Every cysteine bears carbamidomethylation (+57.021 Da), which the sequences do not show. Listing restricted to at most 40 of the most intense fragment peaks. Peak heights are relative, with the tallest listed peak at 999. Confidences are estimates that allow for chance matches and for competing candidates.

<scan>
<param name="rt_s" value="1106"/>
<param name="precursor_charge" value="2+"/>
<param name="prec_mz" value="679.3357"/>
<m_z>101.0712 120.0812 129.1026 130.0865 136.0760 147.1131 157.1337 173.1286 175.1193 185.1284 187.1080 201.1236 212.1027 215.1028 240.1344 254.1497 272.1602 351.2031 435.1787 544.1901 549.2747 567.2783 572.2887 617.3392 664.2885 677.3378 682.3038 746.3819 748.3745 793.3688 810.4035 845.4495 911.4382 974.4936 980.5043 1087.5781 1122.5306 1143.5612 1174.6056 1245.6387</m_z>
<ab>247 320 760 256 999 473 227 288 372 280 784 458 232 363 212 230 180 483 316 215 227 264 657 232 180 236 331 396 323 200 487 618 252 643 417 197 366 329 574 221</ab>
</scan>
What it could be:
1. DVYGIKDTDGFK (almost certain, 99%)
Molecular formula: C61H92N14O21
Calculated monoisotopic mass: 1356.6561 Da
Error: +0.5 ppm
Share of listed intensity explained: 49%
Species: Vibrio cholerae
Measured neutral mass: 1356.657 Da
Ion assignments: 136.08 (Imm-Y), 187.11 (a2), 129.10 (y1-H2O), 572.29 (y10^2), 810.40 (y7), 351.20 (y3), 147.11 (y1), 980.50 (y9), 215.10 (b2), 682.30 (y6), 1143.56 (y10), 120.08 (Imm-F), 567.28 (y5), 130.09 (y1-NH3), 793.37 (y7-NH3), 664.29 (y6-H2O)

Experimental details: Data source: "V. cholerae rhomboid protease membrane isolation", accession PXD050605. Species sampled: Vibrio cholerae O1 biovar El Tor str. N16961. Cells lysed by French Press, membranes pelleted by ultracentrifugation, SDS-PAGE gel cut into 10 bands, in-gel trypsin digestion, nanoLC-MS/MS on Orbitrap Fusion Lumos, data-dependent acquisition. Experimental condition: strain: N16961; material: membrane fraction; fraction: gel band 10. Digestion of the proteins employed trypsin. Tandem mass spectra were obtained on Orbitrap Fusion Lumos.